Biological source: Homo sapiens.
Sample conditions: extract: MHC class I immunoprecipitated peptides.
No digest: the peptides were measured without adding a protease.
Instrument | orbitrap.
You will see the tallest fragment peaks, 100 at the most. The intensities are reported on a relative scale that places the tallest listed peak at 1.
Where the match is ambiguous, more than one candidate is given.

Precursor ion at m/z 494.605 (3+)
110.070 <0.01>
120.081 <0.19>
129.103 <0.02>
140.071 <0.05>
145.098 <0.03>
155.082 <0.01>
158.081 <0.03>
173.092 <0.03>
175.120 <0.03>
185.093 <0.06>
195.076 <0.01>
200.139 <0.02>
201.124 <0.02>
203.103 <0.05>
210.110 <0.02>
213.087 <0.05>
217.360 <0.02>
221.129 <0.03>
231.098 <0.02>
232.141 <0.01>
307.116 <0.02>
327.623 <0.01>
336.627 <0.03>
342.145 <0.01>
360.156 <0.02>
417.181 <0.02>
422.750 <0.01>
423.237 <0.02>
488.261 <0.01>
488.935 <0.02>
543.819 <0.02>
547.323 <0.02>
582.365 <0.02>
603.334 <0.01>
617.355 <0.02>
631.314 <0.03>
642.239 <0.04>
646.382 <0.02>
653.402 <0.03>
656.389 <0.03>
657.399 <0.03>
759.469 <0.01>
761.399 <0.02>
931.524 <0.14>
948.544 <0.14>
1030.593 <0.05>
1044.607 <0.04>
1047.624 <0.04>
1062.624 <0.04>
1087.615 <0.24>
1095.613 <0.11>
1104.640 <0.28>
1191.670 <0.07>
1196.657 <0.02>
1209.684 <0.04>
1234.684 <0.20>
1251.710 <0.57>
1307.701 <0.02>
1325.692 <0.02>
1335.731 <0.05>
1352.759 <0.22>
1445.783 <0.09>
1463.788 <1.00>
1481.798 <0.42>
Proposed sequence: ETFGVSGRFLRGR, 99%
Molecular formula: C65H104N22O18 | Calculated mass: 1480.7899 Da | Share of listed intensity explained: 57% | Cleavages seen: 7 of 12 | Measured neutral mass: 1480.793 Da | Order taken from the database: S6-R11
Peaks accounted for: 175.120 y1+, 232.141 y2+, 948.544 y8+, 1047.624 y9+, 1104.640 y10+, 1251.710 y11+, 1352.759 y12+, 231.098 b2+, 1307.701 b12+, 422.750 y7-NH3++, 931.524 y8-NH3+, 1030.593 y9-NH3+, 1087.615 y10-NH3+, 543.819 y10-H2O++, 1234.684 y11-NH3+, 617.355 y11-H2O++, 1335.731 y12-NH3+, 213.087 b2-H2O+, 360.156 b3-H2O+, 417.181 b4-H2O+, 203.103 a2+, 488.935 prec-NH3+++, 1481.798 prec+, 120.081 imm. F